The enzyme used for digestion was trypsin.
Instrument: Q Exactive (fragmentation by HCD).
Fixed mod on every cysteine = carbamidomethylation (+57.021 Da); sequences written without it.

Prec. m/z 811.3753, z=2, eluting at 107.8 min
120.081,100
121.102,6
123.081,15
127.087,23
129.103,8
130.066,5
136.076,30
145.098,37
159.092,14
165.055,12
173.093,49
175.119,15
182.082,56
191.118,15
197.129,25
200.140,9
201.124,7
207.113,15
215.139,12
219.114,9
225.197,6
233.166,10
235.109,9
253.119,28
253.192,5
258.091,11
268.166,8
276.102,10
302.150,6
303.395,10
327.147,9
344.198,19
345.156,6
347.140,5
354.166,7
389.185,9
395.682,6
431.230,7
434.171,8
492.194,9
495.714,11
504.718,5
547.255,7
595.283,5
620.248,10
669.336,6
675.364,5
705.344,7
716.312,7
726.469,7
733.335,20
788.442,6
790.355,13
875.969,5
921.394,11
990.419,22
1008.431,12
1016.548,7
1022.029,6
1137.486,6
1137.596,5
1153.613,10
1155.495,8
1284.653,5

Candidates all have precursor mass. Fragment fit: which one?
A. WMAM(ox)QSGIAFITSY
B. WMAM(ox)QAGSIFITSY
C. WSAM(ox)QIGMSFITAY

WSAM(ox)QIGMSFITAY, choice C. b and y ions matched in the spectrum: 2 for A, 1 for B and 11 for C.

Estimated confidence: very strong
Ions assigned:
* 120.081 = imm. F
* 136.076 = imm. Y
* 145.098 = int. TA-CO
* 159.092 = imm. W
* 173.093 = int. TA
* 182.082 = y1
* 197.129 = int. IT-H2O
* 215.139 = int. IT
* 235.109 = y2-H2O
* 253.119 = y2
* 276.102 = int. M(ox)Q
* 327.147 = b3-H2O
* 345.156 = b3
* 347.140 = int. AM(ox)Q
* 354.166 = y3
* 389.185 = int. M(ox)QI
* 434.171 = int. SAM(ox)Q
* 492.194 = b4
* 620.248 = b5
* 669.336 = b6-CH4SO
* 705.344 = a6
* 716.312 = b6-NH3
* 733.335 = b6
* 790.355 = b7
* 921.394 = b8
* 990.419 = b9-H2O
* 1008.431 = b9
* 1137.486 = b10-H2O
* 1155.495 = b10